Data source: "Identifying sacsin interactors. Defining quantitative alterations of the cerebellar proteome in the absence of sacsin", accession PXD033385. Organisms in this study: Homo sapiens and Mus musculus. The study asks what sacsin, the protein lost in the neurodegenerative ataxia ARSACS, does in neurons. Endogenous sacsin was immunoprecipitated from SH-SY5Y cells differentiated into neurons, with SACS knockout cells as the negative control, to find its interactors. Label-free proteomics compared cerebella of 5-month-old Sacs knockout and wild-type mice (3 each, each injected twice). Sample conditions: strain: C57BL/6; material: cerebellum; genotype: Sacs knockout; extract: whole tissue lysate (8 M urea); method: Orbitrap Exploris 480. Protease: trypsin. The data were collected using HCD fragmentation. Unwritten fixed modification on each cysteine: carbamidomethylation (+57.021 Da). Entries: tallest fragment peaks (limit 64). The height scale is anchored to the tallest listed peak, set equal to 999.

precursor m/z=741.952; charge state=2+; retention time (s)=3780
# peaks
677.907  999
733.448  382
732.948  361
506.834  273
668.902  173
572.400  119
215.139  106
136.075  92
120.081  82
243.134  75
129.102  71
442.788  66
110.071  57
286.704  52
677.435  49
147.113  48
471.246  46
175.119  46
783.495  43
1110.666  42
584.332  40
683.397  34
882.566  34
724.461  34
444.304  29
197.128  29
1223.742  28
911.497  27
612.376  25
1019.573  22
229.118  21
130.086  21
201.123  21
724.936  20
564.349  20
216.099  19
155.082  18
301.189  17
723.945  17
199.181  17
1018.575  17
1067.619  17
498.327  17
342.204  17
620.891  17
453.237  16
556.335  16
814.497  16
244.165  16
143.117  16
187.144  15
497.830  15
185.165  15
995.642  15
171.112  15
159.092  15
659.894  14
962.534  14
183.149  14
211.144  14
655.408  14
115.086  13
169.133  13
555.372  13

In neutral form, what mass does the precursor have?
It comes to 1481.889 Da, via (m/z − 1.00728) × 2.

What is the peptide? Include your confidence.
EIIDLVLDRIRK
Reliability: confident, 99%

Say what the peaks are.
129.102 y1-H2O; 130.086 y1-NH3; 147.113 y1; 201.123 internal ID-CO; 215.139 a2; 229.118 internal ID; 243.134 b2; 342.204 internal IID; 453.237 b4-H2O; 471.246 b4; 497.830 y8-H2O(2+); 498.327 y8-NH3(2+); 506.834 y8(2+); 555.372 y4-NH3; 556.335 a5; 564.349 y9(2+); 572.400 y4; 584.332 b5; 612.376 y10-NH3(2+); 620.891 y10(2+); 655.408 a6; 659.894 b11-H2O(2+); 668.902 b11(2+); 677.435 y11(2+); 683.397 b6; 732.948 precursor-H2O(2+); 733.448 precursor-NH3(2+); 783.495 y6-NH3; 882.566 y7-NH3; 911.497 b8; 995.642 y8-NH3; 1067.619 b9; 1110.666 y9-NH3; 1223.742 y10-NH3

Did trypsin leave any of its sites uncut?
2 found, after R9 and R11.